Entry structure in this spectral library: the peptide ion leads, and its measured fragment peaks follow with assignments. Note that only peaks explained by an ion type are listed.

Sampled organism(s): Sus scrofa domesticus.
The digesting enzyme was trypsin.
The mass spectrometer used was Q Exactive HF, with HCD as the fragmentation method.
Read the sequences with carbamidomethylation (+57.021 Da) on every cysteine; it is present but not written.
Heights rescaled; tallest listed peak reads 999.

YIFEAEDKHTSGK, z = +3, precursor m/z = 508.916
110.072(65) [imm H]
120.081(401) [imm F]
129.103(182) [y1-H2O]
130.086(50) [y1-NH3]
136.076(999) [imm Y]
147.113(50) [y1]
173.092(23) [int EA-CO]
183.075(20) [int EA-H2O]
186.124(24) [y2-H2O]
201.087(29) [int EA]
204.135(102) [y2]
233.165(56) [int IF-CO]
239.114(26) [int HT]
244.129(27) [int DK]
249.124(269) [int FE-CO]
249.160(721) [a2]
261.160(24) [int IF]
265.142(21) [y5^2]
277.118(226) [int FE]
277.155(104) [b2]
291.167(98) [y3]
348.155(48) [int FEA]
383.169(18) [int HTSG]
386.702(33) [y7^2]
392.216(74) [y4]
477.732(26) [y9-H2O^2]
486.741(178) [y9^2]
511.262(64) [y5-H2O]
529.275(100) [y5]
542.256(73) [y10-H2O^2]
551.261(91) [y10^2]
615.791(52) [y11-H2O^2]
624.796(198) [y11^2]
639.356(32) [y6-H2O]
657.369(73) [y6]
681.337(19) [y12^2]
772.392(65) [y7]
883.421(28) [y8-H2O]
901.437(67) [y8]
954.451(43) [y9-H2O]
972.475(163) [y9]
Estimated confidence: 0.99

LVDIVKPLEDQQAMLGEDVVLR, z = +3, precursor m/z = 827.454
175.119(113) [y1]
185.165(370) [a2]
201.124(90) [int DI-CO]
213.160(223) [b2]
228.171(57) [int VK]
229.119(78) [int DI]
244.093(42) [int DQ]
271.176(29) [y2-NH3]
288.203(73) [y2]
302.100(37) [int GED]
328.188(396) [b3]
340.185(56) [int PLE]
387.271(65) [y3]
401.167(32) [int GEDV]
413.276(115) [a4]
427.257(68) [int VDIV]
441.271(166) [b4]
455.214(61) [int PLED]
486.340(239) [y4]
512.344(46) [a5]
540.340(108) [b5]
601.371(145) [y5]
689.880(84) [b12^2]
725.401(90) [b13^2]
730.411(111) [y6]
787.431(999) [y7]
900.515(559) [y8]
971.005(33) [y17^2]
971.509(53) [y17^2 iso1]
1007.617(43) [b9]
1031.557(424) [y9]
1038.545(66) [b19-H2O^2]
1102.595(354) [y10]
1122.645(48) [b10]
1134.601(41) [y20^2]
1213.623(33) [y11-NH3]
1230.647(70) [y11]
1250.698(90) [b11]
1812.915(63) [y16]
Estimated confidence: 0.99